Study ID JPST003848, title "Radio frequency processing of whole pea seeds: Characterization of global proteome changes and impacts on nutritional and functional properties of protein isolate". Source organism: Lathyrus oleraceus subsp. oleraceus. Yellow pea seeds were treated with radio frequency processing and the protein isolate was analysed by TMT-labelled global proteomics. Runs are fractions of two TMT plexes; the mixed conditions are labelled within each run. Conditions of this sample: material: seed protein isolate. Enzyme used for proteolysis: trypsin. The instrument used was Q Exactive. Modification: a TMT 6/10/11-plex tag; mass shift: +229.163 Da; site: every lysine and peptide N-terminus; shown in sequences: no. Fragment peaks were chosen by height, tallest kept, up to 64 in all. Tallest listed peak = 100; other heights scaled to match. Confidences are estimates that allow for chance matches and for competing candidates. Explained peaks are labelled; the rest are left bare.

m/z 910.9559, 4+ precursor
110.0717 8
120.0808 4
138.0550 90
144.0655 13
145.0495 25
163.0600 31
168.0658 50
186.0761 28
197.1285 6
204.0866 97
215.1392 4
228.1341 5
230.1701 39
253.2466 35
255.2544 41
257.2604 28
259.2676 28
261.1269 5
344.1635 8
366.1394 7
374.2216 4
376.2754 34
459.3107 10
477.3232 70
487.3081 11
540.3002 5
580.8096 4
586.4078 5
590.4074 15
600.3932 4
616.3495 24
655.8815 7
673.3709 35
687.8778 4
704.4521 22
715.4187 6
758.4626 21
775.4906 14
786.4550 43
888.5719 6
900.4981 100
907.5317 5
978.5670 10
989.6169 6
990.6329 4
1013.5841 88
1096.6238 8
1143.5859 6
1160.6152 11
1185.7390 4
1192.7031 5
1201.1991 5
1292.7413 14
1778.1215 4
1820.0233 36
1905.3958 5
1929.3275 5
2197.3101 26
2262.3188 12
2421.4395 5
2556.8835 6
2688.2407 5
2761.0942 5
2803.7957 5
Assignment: no confident match
Neutral mass: 3639.794 Da